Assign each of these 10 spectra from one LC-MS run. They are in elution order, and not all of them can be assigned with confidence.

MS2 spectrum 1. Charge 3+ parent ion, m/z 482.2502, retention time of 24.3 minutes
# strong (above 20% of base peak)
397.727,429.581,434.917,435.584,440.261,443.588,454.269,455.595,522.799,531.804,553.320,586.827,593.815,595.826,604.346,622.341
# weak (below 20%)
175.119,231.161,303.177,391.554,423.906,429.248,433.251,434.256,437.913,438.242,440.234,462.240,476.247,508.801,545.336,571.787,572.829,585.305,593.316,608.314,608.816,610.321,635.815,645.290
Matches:
1. (+304.21)-RTYS(+79.97)LHQR	confident, 99%
Mods: a TMTpro tag on the N-terminus and phosphorylation on S4 | Formula: C53[13C]7H99N18[15N]2O19P | Mass error: -1.4 ppm | Protein match: NHS-like protein 3 (Nhsl3, A2A7S8) | Protein positions: 442-449 | Organism: Mus musculus
Fragment assignments: 175.119 -> y1, 303.177 -> y2, 440.234 -> y3, 553.320 -> y4, 231.161 -> b1^2+, 571.787 -> b6^2+, 635.815 -> b7^2+, 622.341 -> y5-H3PO4, 545.336 -> b2-NH3, 397.727 -> b4-H3PO4^2+, 454.269 -> b5-H3PO4^2+, 522.799 -> b6-H3PO4^2+, 586.827 -> b7-H3PO4^2+, 476.247 -> precursor-H2O^3+

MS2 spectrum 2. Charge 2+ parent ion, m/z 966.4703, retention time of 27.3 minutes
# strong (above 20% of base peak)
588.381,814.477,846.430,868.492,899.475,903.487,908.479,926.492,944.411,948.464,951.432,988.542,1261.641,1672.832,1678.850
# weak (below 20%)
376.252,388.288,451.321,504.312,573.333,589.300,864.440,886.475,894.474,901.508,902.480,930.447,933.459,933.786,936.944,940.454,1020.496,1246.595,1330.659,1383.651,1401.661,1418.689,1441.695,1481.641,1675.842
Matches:
1. (+304.21)-AQS(+79.97)GTDSSPEHK(+304.21)	confident, 99%
Mods: a TMTpro tag on the N-terminus, phosphorylation on S3 and a TMTpro tag on K12 | Formula: C65[13C]14H129N18[15N]4O31P | Mass error: -1.2 ppm | Protein match: Serine/arginine repetitive matrix protein 2 (Srrm2, Q8BTI8) | Protein positions: 1570-1581 | Organism: Mus musculus
Fragment assignments: 451.321 -> y1, 588.381 -> y2, 814.477 -> y4, 901.508 -> y5, 988.542 -> y6, 1261.641 -> y9, 376.252 -> b1, 504.312 -> b2, 944.411 -> b6, 1481.641 -> b11, 1330.659 -> y10-H3PO4, 573.333 -> b3-H3PO4, 846.430 -> b6-H3PO4, 933.459 -> b7-H3PO4, 1020.496 -> b8-H3PO4, 1246.595 -> b10-H3PO4, 1383.651 -> b11-H3PO4

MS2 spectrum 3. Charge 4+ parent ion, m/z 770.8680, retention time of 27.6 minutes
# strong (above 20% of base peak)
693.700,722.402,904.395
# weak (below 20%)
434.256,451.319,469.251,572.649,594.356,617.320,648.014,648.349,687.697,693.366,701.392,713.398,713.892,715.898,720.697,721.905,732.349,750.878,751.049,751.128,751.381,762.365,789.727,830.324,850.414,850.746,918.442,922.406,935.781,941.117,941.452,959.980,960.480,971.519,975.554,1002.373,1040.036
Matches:
1. (+304.21)-EGGS(+79.97)DGDHPEREGGEGC(+57.02)SK(+304.21)K(+304.21)	fairly confident, 90%
Mods: a TMTpro tag on the N-terminus, phosphorylation on S4, carbamidomethylation on C17, a TMTpro tag on K19 and a TMTpro tag on K20 | Formula: C104[13C]21H202N31[15N]6O48PS | Mass error: -1.9 ppm | Protein match: 17S U2 SnRNP complex component HTATSF1 (Htatsf1, Q8BGC0) | Protein positions: 452-471 | Organism: Mus musculus
Fragment assignments: 451.319 -> y1, 594.356 -> y5^2+, 715.898 -> y8^2+, 572.649 -> y10^3+, 971.519 -> y12^2+, 648.014 -> y12^3+, 693.700 -> y13^3+, 751.049 -> y15^3+, 434.256 -> b1, 830.324 -> b5, 1002.373 -> b7, 617.320 -> b4-H3PO4, 732.349 -> b5-H3PO4, 904.395 -> b7-H3PO4, 648.349 -> y12^3+ 13C, 751.381 -> y15^3+ 13C

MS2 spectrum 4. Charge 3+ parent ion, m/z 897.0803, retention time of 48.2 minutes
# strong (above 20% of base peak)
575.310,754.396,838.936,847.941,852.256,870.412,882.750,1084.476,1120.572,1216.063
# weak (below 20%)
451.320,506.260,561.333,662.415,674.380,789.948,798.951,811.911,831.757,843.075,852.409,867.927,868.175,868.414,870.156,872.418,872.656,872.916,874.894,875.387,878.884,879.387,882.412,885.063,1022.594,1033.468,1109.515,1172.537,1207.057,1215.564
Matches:
1. (+304.21)-S(+79.97)YESSEDC(+57.02)PEAASSPTRK(+304.21)	tentative, 55%
2. (+304.21)-SYES(+79.97)SEDC(+57.02)PEAASSPTRK(+304.21)	doubtful, 20%
3. (+304.21)-SYESS(+79.97)EDC(+57.02)PEAASSPTRK(+304.21)	doubtful, 10%
Same sequence; the site is what is uncertain.
Protein match: RNA demethylase ALKBH5 (Alkbh5, Q3TSG4) | Protein positions: 372-389 | Organism: Mus musculus
Fragment assignments (first sequence): 451.320 -> y1, 561.333 -> y8^2+, 674.380 -> y10^2+, 754.396 -> y11^2+, 811.911 -> y12^2+, 1109.515 -> y17^2+, 1084.476 -> b7-H3PO4

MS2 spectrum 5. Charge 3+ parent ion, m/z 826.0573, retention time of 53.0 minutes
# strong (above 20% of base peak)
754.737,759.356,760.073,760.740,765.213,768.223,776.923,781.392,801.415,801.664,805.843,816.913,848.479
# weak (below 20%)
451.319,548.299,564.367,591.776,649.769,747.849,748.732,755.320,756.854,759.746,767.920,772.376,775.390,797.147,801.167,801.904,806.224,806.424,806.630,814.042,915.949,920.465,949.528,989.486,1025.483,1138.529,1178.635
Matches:
1. (+304.21)-SSS(+79.97)TRS(+79.97)IDTQTPGGADK(+304.21)	doubtful, 30%
2. (+304.21)-SS(+79.97)STRS(+79.97)IDTQTPGGADK(+304.21)	doubtful, 15%
3. (+304.21)-S(+79.97)SSTRS(+79.97)IDTQTPGGADK(+304.21)	doubtful, 10%
4. (+304.21)-SSS(+79.97)T(+79.97)RSIDTQTPGGADK(+304.21)	doubtful, 10%
Same sequence; the site is what is uncertain.
Fragment assignments (first sequence): 451.319 -> y1, 848.479 -> y6, 949.528 -> y7, 1178.635 -> y9, 915.949 -> y14^2+, 649.769 -> b8^2+, 548.299 -> b3-H3PO4, 755.320 -> b10-H2O^2+, 805.843 -> b11-H2O^2+

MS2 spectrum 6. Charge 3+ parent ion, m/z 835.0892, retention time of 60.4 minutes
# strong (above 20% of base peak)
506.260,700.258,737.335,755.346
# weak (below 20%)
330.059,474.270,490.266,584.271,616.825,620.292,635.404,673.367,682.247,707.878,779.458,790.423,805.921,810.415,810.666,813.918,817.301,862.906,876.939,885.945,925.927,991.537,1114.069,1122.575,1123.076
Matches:
1. (+304.21)-SPERTEEVLS(+79.97)PDGSPSK(+304.21)	fairly confident, 90%
Mods: a TMTpro tag on the N-terminus, phosphorylation on S10 and a TMTpro tag on K17 | Formula: C91[13C]14H174N23[15N]4O40P | Mass error: -1.7 ppm | Protein match: Gamma-adducin (Add3, Q9QYB5) | Protein positions: 664-680 | Organism: Mus musculus
Fragment assignments: 635.404 -> y3, 779.458 -> y5, 991.537 -> y7, 616.825 -> b8^2+, 673.367 -> b9^2+, 862.906 -> b12^2+, 707.878 -> b10-H3PO4^2+, 813.918 -> b12-H3PO4^2+, 885.945 -> b14-H3PO4^2+, 925.927 -> b14-H2O^2+

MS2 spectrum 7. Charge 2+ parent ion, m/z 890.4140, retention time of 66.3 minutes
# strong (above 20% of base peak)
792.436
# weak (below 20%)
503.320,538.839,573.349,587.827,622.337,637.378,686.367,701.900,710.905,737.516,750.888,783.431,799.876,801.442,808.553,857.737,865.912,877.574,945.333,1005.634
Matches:
1. (+304.21)-K(+304.21)AS(+79.97)QAS(+79.97)QEY	confident, 99%
Mods: a TMTpro tag on the N-terminus, a TMTpro tag on K1, phosphorylation on S3 and phosphorylation on S6 | Formula: C58[13C]14H118N14[15N]4O29P2 | Mass error: -0.2 ppm | Protein match: Histone H2AX (H2ax, P27661) | Protein positions: 135-143 | Organism: Mus musculus
Fragment assignments: 737.516 -> b1, 808.553 -> b2, 587.827 -> b5^2+, 799.876 -> b8^2+, 945.333 -> y8-H3PO4, 877.574 -> b3-H3PO4, 1005.634 -> b4-H3PO4, 503.320 -> b4-H3PO4^2+, 538.839 -> b5-H3PO4^2+, 622.337 -> b6-H3PO4^2+, 686.367 -> b7-H3PO4^2+, 750.888 -> b8-H3PO4^2+

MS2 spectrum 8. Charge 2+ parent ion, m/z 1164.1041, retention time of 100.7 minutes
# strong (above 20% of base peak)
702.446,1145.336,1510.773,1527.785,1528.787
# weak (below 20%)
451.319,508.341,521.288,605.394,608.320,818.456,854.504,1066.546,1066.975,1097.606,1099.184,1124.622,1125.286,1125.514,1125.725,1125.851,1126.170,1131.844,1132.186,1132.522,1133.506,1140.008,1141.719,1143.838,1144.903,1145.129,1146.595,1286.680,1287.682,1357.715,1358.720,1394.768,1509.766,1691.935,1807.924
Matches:
1. (+304.21)-TDSPLPLEEAST(+79.97)PPGK(+304.21)	leaning, 80%
2. (+304.21)-TDSPLPLEEAS(+79.97)TPPGK(+304.21)	doubtful, 20%
Same sequence; the site is what is uncertain.
Protein match: Transmembrane protein 115 (Tmem115, Q9WUH1) | Protein positions: 318-333 | Organism: Mus musculus
Fragment assignments (first sequence): 451.319 -> y1, 508.341 -> y2, 605.394 -> y3, 702.446 -> y4, 521.288 -> b2, 608.320 -> b3, 818.456 -> b5, 1286.680 -> b9, 1357.715 -> b10, 1527.785 -> b12-H3PO4, 1287.682 -> b9 13C, 1358.720 -> b10 13C

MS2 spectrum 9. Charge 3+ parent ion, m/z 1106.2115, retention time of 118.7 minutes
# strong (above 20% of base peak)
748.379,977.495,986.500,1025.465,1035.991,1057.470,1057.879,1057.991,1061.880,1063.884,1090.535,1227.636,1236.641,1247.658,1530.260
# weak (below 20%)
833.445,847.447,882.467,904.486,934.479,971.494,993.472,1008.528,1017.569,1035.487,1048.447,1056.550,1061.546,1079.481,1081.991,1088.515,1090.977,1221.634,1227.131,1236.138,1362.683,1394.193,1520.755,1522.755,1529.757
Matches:
1. (+304.21)-QAEDVSS(+79.97)SGPRETLLDTELASAAAGTSLR	tentative, 40%
2. (+304.21)-QAEDVSSS(+79.97)GPRETLLDTELASAAAGTSLR	doubtful, 35%
3. (+304.21)-QAEDVSSSGPRET(+79.97)LLDTELASAAAGTSLR	doubtful, 10%
Same sequence; the site is what is uncertain.
Protein match: FK506-binding protein 15 (Fkbp15, Q6P9Q6) | Protein positions: 1120-1148 | Organism: Mus musculus
Fragment assignments (first sequence): 833.445 -> y9, 904.486 -> y10, 1017.569 -> y11, 1247.658 -> y13, 1362.683 -> y14, 748.379 -> b4, 847.447 -> b5, 934.479 -> b6, 1035.487 -> b16^2+, 1056.550 -> y21-NH3^2+, 1236.138 -> y25-H3PO4^2+, 1090.535 -> b8-H3PO4, 1529.757 -> b12-H3PO4, 986.500 -> b16-H3PO4^2+, 1035.991 -> b16^2+ 13C, 1236.641 -> y25-H3PO4^2+ 13C

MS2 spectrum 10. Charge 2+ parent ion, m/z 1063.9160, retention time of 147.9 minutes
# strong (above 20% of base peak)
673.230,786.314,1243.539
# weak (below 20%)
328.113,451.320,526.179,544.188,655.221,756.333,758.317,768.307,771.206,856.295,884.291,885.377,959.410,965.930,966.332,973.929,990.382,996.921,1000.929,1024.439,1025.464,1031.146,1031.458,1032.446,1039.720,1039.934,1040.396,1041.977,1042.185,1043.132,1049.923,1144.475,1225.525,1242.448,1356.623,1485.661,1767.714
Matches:
1. (+42.01)-S(+79.97)DTSEEIPNFEEM(+15.99)FASR	leaning, 75%
2. (+42.01)-SDTS(+79.97)EEIPNFEEM(+15.99)FASR	doubtful, 10%
3. (+42.01)-SDT(+79.97)SEEIPNFEEM(+15.99)FASR	doubtful, 10%
Same sequence; the site is what is uncertain.
Protein match: RNA guanine-N7 methyltransferase activating subunit (Ramac, Q9CQY2) | Protein positions: 2-18 | Organism: Mus musculus
Fragment assignments (first sequence): 756.333 -> y6, 885.377 -> y7, 1032.446 -> y8, 1243.539 -> y10, 1356.623 -> y11, 1485.661 -> y12, 959.410 -> y16^2+, 771.206 -> b6, 884.291 -> b7, 1242.448 -> b10, 1225.525 -> y10-H2O, 328.113 -> b3-H3PO4, 544.188 -> b5-H3PO4, 673.230 -> b6-H3PO4, 786.314 -> b7-H3PO4, 1144.475 -> b10-H3PO4, 1767.714 -> b15-H3PO4, 856.295 -> a7

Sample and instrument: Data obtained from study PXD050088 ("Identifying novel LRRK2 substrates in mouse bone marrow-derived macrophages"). Sample from Mus musculus. Digestion of the proteins employed trypsin. Mass spectrometer: Orbitrap Eclipse. Fragmentation method: CID.